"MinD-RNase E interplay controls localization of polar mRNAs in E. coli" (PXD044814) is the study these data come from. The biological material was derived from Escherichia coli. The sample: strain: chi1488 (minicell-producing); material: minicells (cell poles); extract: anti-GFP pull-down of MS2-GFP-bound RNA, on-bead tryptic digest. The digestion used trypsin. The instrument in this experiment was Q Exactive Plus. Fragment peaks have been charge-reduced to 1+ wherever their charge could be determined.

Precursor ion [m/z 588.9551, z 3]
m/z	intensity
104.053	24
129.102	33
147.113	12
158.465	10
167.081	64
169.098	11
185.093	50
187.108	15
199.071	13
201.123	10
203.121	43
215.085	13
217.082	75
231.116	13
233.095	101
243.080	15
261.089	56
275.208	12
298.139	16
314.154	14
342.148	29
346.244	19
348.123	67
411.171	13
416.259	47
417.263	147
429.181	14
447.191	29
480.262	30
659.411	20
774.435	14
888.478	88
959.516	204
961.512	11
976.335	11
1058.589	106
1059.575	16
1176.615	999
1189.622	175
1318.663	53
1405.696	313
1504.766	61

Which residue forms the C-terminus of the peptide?
That is lysine (K).

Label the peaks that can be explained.
Imm-M 104.053
y1-H2O+ 129.102
y1+ 147.113
internal VS-H2O 169.098
internal VS 187.108
internal SE-H2O 199.071
internal MV-CO 203.121
internal SE 217.082
internal MV 231.116
a2+ 233.095
b2-H2O+ 243.080
b2+ 261.089
y2+ 275.208
b3-H2O+ 342.148
y3+ 346.244
internal SEM 348.123
b4-H2O+ 429.181
b4+ 447.191
y9++ 480.262
y6+ 659.411
y7+ 774.435
y8+ 888.478
y9+ 959.516
y10+ 1058.589
y11+ 1189.622
y12+ 1318.663
y13+ 1405.696
y14+ 1504.766

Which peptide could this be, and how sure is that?
EMVSEMVANDLEAAKK (confidence 0.99)

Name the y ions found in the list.
y1, y2, y3, y6, y7, y8, y9, y10, y11, y12, y13 and y14.

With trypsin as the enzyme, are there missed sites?
Yes: after K15 (1 in all).